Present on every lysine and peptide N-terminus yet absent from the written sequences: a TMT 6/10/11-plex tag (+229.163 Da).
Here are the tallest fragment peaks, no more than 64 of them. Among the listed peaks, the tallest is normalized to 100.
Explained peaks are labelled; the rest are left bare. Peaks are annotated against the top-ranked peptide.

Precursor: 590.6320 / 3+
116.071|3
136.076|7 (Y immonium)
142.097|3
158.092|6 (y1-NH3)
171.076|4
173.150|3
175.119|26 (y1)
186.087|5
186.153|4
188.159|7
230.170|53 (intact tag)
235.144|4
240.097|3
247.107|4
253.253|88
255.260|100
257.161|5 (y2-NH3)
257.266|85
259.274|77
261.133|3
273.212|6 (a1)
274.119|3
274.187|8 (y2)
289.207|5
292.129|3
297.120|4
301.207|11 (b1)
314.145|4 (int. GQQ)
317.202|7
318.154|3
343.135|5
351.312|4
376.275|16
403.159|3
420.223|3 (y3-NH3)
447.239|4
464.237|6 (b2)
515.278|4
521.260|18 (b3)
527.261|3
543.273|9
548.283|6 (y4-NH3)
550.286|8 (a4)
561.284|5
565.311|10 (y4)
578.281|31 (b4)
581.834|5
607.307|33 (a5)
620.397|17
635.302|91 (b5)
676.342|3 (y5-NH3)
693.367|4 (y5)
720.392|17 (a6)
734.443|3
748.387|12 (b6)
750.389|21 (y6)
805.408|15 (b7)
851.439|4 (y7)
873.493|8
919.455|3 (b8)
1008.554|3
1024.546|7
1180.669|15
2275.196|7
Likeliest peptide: AM[Dioxidation]GGGIGNTGQQYVR 90%
Theoretical neutral mass: 1768.8729 Da
Backbone bonds with an ion: 13 of 14
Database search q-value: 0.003
Protein: Dehydrin (KIW84_011009, A0A9D4YMF5)
Residues the ladder does not order: Q12-Y13

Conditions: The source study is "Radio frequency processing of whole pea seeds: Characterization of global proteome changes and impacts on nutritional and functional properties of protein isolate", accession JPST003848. Material from Lathyrus oleraceus subsp. oleraceus was analysed. Sample conditions: material: seed protein isolate. The peptides come from proteins digested with trypsin. Acquisition instrument: Q Exactive.